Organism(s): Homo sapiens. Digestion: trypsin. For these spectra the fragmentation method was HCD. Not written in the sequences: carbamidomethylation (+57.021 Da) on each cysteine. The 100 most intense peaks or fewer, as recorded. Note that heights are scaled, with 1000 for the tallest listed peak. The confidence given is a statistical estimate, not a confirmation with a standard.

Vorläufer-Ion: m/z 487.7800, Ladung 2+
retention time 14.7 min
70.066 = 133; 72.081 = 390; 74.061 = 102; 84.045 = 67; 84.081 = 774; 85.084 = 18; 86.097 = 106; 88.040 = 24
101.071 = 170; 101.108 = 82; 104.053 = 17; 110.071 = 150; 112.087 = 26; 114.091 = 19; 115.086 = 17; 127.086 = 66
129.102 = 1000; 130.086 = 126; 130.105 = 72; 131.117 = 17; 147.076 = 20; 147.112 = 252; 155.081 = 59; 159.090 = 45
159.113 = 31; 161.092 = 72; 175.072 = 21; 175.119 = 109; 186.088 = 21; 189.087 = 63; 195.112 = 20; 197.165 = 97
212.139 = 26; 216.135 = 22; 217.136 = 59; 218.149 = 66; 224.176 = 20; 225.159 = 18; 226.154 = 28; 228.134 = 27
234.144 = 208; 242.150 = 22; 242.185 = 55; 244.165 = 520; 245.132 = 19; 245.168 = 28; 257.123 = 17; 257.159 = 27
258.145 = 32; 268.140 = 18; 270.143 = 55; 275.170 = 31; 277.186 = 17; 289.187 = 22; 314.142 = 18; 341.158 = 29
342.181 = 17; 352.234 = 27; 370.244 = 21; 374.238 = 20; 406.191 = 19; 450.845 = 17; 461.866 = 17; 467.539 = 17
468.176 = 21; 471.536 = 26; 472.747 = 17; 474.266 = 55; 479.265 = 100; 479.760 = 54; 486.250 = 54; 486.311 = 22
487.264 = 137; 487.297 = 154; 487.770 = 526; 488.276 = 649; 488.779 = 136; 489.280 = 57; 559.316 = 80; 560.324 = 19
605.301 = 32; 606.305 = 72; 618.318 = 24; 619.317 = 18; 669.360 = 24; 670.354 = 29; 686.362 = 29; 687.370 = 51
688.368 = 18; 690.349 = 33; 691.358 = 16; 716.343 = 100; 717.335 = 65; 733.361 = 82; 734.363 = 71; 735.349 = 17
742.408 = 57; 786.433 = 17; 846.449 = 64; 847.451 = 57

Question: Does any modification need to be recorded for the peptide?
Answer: No.

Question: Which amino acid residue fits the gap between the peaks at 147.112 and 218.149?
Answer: The gap is 71.037, which matches alanine (A), residue mass 71.037.

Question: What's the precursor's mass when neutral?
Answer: A neutral mass of 973.545 Da follows from (m/z − 1.00728) × 2.

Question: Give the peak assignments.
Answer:
147.112,y1
218.149,y2
289.187,y3
474.266,y5
605.301,y6
733.361,y7
846.449,y8
242.185,b2
370.244,b3
686.362,b6
129.102,y1-18
130.086,y1-17
716.343,y7-17
224.176,b2-18
225.159,b2-17
352.234,b3-18
101.108,a1
479.265,precursor-17(2+)
487.770,precursor(2+)
84.045,Q-17 immonium
84.081,K-17 immonium
86.097,L/I immonium
101.071,Q immonium
104.053,M immonium
85.084,K-17 immonium isotope
130.105,y1-18 isotope
488.276,precursor(2+) isotope
488.779,precursor(2+) 2nd isotope
489.280,precursor(2+) 3rd isotope
734.363,y7 isotope
847.451,y8 isotope

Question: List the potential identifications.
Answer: KLQMGQAAK (0.90)

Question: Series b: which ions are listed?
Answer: b2, b3 and b6.

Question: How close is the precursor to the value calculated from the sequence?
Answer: The m/z should be 487.7762 in theory, so the error is +7.8 ppm.

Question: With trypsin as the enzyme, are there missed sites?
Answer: missed=1; after K1.

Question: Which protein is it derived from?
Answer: Alanine--tRNA ligase, mitochondrial (AARS2, Q5JTZ9), residues 861 to 869.